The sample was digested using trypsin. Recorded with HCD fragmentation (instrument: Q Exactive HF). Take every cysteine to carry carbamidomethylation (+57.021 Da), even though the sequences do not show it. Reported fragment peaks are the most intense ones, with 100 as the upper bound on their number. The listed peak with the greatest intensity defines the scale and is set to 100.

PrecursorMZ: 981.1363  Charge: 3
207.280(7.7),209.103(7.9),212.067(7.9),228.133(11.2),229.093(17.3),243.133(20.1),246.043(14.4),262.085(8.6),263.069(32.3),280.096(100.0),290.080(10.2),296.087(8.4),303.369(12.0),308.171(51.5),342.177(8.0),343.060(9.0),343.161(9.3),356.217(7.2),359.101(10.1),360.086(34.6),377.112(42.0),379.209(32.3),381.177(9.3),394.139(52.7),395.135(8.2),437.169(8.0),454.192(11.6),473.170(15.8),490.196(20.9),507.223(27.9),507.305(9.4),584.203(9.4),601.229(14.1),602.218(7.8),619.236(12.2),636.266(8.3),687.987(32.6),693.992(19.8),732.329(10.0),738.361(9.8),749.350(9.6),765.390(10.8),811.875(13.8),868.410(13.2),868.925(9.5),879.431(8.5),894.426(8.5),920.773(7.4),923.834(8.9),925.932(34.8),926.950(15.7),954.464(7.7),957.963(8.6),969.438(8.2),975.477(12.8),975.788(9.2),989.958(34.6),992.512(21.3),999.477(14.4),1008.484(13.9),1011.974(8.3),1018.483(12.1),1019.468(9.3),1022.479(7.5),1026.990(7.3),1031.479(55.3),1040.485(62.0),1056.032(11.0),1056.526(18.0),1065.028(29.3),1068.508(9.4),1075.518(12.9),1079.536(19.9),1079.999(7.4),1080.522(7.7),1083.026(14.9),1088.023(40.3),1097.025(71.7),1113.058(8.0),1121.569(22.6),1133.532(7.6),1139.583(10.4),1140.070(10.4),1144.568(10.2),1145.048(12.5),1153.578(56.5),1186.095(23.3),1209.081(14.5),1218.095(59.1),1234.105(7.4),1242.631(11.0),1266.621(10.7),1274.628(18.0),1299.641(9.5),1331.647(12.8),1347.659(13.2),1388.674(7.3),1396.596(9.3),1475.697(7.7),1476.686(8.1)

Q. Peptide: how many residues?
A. 25 residues.

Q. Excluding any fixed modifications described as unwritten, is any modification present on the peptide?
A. Yes. Mods: oxidation on M14 and oxidation on M25.

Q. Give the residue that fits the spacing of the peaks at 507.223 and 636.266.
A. The separation is 129.043, consistent with glutamate (E) at residue mass 129.043.

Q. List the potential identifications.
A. VAHAKEENLSMHQM[Oxidation]LDQTLLELNNM[Oxidation] - very high

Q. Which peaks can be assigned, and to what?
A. 209.103 [internal AH] | 228.133 [internal NL] | 229.093 [internal NN] | 243.133 [internal LE] | 262.085 [y(2)-H2O] | 263.069 [y(2)-NH3] | 280.096 [y(2)] | 308.171 [b(3)] | 342.177 [internal LNN] | 356.217 [internal LLE] | 377.112 [y(3)-NH3] | 379.209 [b(4)] | 394.139 [y(3)] | 490.196 [y(4)-NH3] | 507.223 [y(4)] | 507.305 [b(5)] | 619.236 [y(5)-NH3] | 636.266 [y(5)] | 732.329 [y(6)-NH3] | 738.361 [b(13)^2] | 749.350 [y(6)] | 765.390 [b(7)] | 811.875 [b(14)^2] | 868.410 [b(15)^2] | 879.431 [b(8)] | 925.932 [b(16)^2] | 989.958 [b(17)^2] | 992.512 [b(9)] | 1031.479 [b(18)-H2O^2] | 1040.485 [b(18)^2] | 1079.999 [y(18)-H2O^2] | 1088.023 [b(19)-H2O^2] | 1097.025 [b(19)^2] | 1144.568 [b(20)-H2O^2] | 1145.048 [b(20)-NH3^2] | 1153.578 [b(20)^2] | 1209.081 [b(21)-H2O^2] | 1218.095 [b(21)^2] | 1274.628 [b(22)^2] | 1331.647 [b(23)^2] | 1347.659 [b(12)] | 1388.674 [b(24)^2] | 1475.697 [b(13)]

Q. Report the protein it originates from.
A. Isoform 2 of Tropomyosin alpha-1 chain (TPM1, P09493-2), residues 204 to 228; number of other genes with the same peptide: 1.

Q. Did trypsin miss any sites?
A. 1 missed: after K5.

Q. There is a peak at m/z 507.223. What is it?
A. That peak, m/z 507.223, is y(4): the last 4 residues (LNNM), charge 1+.